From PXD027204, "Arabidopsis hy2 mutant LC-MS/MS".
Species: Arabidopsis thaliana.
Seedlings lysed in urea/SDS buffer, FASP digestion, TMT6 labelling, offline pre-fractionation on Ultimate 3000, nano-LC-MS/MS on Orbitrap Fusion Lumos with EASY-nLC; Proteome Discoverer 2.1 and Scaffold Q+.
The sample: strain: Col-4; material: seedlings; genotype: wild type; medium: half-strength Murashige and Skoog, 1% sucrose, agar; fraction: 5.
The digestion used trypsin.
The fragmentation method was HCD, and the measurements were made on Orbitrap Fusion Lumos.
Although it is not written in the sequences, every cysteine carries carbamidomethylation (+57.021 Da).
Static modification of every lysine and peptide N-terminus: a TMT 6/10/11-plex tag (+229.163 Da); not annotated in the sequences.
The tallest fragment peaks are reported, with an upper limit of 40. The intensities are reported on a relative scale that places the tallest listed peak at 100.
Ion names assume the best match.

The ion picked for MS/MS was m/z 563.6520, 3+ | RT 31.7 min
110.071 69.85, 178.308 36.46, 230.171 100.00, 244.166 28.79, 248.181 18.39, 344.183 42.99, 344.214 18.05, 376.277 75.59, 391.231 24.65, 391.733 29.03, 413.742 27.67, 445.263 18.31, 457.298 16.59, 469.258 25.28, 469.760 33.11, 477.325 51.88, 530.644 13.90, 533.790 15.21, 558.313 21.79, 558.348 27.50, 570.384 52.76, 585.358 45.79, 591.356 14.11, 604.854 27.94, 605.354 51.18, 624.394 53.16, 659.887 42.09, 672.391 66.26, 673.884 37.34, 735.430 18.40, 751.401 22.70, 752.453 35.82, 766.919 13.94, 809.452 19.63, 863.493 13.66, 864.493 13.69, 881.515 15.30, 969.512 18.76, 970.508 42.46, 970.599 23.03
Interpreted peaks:
m/z 230.171: tag ion
m/z 376.277: y1
m/z 110.071: imm H
m/z 672.391: b4
m/z 624.394: y3
m/z 477.325: y2
m/z 585.358: b3
m/z 752.453: y4
m/z 469.258: b6++
m/z 809.452: b5
m/z 735.430: y4-NH3
m/z 344.214: b1
m/z 457.298: b2
m/z 864.493: y5-NH3 iso1
m/z 863.493: y5-NH3
Top candidate: NIQSHQQFTK 0.90
Mods: only the fixed ones
Chemical formula: C69[13C]8H123N19[15N]2O21
Calculated mass: 1687.9411 Da
Share of listed intensity explained: 47%
Cleavages seen: 9 of 9
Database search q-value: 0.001
Observed mass: 1687.934 Da
Residues the ladder does not order: none